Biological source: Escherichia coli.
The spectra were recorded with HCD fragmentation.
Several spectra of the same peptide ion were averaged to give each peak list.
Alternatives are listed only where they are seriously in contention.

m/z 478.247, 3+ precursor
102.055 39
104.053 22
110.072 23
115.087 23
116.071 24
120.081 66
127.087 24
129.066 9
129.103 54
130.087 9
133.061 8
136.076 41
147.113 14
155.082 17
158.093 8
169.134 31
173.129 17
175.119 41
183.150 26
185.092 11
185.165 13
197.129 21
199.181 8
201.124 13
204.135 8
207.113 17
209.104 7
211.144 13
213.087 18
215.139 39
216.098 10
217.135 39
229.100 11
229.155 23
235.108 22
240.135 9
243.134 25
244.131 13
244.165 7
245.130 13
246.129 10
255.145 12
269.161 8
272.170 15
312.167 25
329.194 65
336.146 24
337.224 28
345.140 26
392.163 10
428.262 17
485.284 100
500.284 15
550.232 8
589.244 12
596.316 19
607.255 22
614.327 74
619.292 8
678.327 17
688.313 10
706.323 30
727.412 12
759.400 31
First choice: SPMYAGVIEGVGPR - near certain
Modified residues: none; Calculated monoisotopic mass: 1431.7180 Da; Explained intensity: 43%; Species: Escherichia coli; Order taken from the database: S1-P2, M3-A5
Peak identities:
102.055 39 (imm. E)
104.053 22 (imm. M)
110.072 23 (?)
115.087 23 (?)
116.071 24 (?)
120.081 66 (?)
127.087 24 (?)
129.066 9 (?)
129.103 54 (?)
130.087 9 (?)
133.061 8 (?)
136.076 41 (imm. Y)
147.113 14 (?)
155.082 17 (?)
158.093 8 (y(1)-NH3)
169.134 31 (?)
173.129 17 (?)
175.119 41 (y(1))
183.150 26 (?)
185.092 11 (b(2))
185.165 13 (?)
197.129 21 (?)
199.181 8 (?)
201.124 13 (?)
204.135 8 (?)
207.113 17 (?)
209.104 7 (?)
211.144 13 (?)
213.087 18 (?)
215.139 39 (?)
216.098 10 (?)
217.135 39 (?)
229.100 11 (?)
229.155 23 (?)
235.108 22 (?)
240.135 9 (?)
243.134 25 (?)
244.131 13 (?)
244.165 7 (?)
245.130 13 (?)
246.129 10 (?)
255.145 12 (y(2)-NH3)
269.161 8 (?)
272.170 15 (y(2))
312.167 25 (y(3)-NH3)
329.194 65 (y(3))
336.146 24 (?)
337.224 28 (?)
345.140 26 (?)
392.163 10 (internal PMY)
428.262 17 (y(4))
485.284 100 (y(5))
500.284 15 (?)
550.232 8 (b(5))
589.244 12 (b(6)-H2O)
596.316 19 (y(6)-H2O)
607.255 22 (b(6))
614.327 74 (y(6))
619.292 8 (internal PMYAGV)
678.327 17 (a(7))
688.313 10 (b(7)-H2O)
706.323 30 (b(7))
727.412 12 (y(7))
759.400 31 (?)